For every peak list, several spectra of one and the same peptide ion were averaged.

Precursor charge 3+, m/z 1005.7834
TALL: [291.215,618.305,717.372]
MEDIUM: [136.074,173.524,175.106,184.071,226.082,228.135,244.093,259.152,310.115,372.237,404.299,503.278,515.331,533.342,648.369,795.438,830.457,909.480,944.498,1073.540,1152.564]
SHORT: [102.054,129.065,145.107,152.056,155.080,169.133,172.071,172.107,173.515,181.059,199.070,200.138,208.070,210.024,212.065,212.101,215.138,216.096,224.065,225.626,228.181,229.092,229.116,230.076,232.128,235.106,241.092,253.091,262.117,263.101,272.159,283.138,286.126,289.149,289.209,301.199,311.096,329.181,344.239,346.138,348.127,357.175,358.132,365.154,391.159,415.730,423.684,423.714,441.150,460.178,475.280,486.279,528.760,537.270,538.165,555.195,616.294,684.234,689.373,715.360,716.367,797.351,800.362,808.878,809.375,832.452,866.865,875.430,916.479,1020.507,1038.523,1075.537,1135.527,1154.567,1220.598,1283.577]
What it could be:
1) [iTRAQ4plex]-NIMDVLNEFSS[Phospho]SNGMNENFDELK[iTRAQ4plex] | 35%
2) [iTRAQ4plex]-NIMDVLNEFSSS[Phospho]NGMNENFDELK[iTRAQ4plex] | 30%
3) [iTRAQ4plex]-NIMDVLNEFS[Phospho]SSNGMNENFDELK[iTRAQ4plex] | 30%
The site of the modification is ambiguous.
Ion assignments, taking the likeliest candidate:
* 102.05 = Imm-E
* 145.11 = whole tag
* 172.07 = int. NG
* 200.14 = int. LN-28
* 216.10 = int. NE-28
* 226.08 = int. NE-18
* 228.14 = int. LN
* 235.11 = int. FS
* 244.09 = int. NE
* 259.15 = b1
* 262.12 = int. NF
* 263.10 = int. FD
* 291.22 = y1
* 344.24 = a2
* 346.14 = int. MDV
* 357.18 = int. LNE
* 358.13 = int. NEN
* 372.24 = b2
* 391.16 = int. NEF
* 404.30 = y2
* 475.28 = a3
* 503.28 = b3
* 515.33 = y3-18
* 533.34 = y3
* 618.31 = b4
* 648.37 = y4
* 689.37 = a5
* 717.37 = b5
* 795.44 = y5
* 830.46 = b6
* 909.48 = y6
* 944.50 = b7
* 1020.51 = y7-18
* 1038.52 = y7
* 1073.54 = b8
* 1152.56 = y8

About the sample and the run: Sample origin: Plasmodium falciparum. The experiment used HCD for fragmentation.